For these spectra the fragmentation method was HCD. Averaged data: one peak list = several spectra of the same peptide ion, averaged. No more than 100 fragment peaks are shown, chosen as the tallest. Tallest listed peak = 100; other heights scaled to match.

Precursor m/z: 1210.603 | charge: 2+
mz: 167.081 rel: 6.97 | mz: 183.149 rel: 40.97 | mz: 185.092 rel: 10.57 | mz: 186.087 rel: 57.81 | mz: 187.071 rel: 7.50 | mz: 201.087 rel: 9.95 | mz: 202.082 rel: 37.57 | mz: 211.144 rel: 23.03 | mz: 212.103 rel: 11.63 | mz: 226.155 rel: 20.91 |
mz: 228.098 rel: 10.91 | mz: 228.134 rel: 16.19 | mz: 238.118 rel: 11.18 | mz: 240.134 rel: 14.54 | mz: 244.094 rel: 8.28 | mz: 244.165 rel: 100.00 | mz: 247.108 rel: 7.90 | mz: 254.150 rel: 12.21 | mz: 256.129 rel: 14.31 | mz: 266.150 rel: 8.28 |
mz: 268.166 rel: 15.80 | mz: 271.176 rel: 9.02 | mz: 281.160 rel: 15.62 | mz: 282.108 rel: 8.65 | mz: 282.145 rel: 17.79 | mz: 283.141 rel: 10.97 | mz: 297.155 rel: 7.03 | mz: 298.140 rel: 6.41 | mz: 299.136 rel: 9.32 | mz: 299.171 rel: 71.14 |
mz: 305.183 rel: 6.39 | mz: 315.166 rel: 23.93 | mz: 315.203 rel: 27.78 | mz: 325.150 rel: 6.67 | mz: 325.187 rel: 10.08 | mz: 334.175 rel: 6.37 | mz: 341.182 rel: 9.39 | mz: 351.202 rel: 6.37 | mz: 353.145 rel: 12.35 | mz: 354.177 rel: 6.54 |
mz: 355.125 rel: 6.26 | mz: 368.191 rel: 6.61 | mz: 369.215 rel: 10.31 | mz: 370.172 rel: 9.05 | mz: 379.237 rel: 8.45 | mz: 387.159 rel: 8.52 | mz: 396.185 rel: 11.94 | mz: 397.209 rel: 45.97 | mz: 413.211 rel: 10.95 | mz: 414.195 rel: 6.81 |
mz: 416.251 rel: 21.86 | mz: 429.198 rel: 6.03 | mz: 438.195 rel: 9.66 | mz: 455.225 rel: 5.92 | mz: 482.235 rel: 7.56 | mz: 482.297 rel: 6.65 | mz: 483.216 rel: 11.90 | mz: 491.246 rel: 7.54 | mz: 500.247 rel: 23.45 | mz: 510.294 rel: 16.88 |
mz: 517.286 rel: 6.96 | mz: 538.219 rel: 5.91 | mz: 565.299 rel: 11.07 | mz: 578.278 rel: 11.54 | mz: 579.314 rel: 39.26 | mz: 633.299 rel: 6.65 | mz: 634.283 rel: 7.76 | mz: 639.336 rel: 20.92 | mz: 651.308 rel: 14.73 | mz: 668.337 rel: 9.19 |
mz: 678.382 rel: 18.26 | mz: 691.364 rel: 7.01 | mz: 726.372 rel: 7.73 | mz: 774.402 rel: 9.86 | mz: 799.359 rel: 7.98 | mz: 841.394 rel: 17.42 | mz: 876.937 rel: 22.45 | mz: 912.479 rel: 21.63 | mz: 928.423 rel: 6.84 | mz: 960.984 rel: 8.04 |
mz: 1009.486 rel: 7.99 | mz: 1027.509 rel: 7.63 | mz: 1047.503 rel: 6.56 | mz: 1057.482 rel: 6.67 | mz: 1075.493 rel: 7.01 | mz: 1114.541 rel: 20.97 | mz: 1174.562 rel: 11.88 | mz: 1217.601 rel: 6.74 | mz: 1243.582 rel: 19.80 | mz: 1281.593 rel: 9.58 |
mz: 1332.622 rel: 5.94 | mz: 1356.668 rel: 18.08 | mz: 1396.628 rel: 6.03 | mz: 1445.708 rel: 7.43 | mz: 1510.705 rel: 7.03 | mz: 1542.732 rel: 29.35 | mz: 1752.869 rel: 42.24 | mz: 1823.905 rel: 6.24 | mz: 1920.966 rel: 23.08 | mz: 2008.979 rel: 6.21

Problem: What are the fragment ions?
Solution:
244.165  y2
315.203  y3
416.251  y4
579.314  y5
678.382  y6
912.479  y8
1027.509  y9
1114.541  y10
1243.582  y11
1356.668  y12
1542.732  y14
1752.869  y16
876.937  y16²⁺
1823.905  y17
1920.966  y18
960.984  y18²⁺
186.087  b2
299.171  b3
413.211  b4
500.247  b5
668.337  b7
226.155  y2-H2O
281.160  b3-H2O
282.145  b3-NH3
396.185  b4-NH3
482.235  b5-H2O
483.216  b5-NH3
651.308  b7-NH3
1047.503  b11-NH3
271.176  a3
167.081  internal SP-H2O
183.149  internal PL-CO
185.092  internal SP
187.071  internal GE
202.082  internal NS
211.144  internal PL
228.134  internal LN
238.118  internal SPA-H2O
256.129  internal SPA
266.150  internal PAP
268.166  internal PLG
297.155  internal LNS-H2O
299.136  internal NSP
315.166  internal LNS
334.175  internal SFV
370.172  internal NSPA
379.237  internal PAPL
397.209  internal PLGE
429.198  internal GELE
510.294  internal PLGEL
565.299  internal PAPLGE
639.336  internal PLGELE

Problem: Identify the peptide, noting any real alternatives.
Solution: NALNSPAPLGELESDSFVYTAPK
P(correct): 99%
Runners-up: none close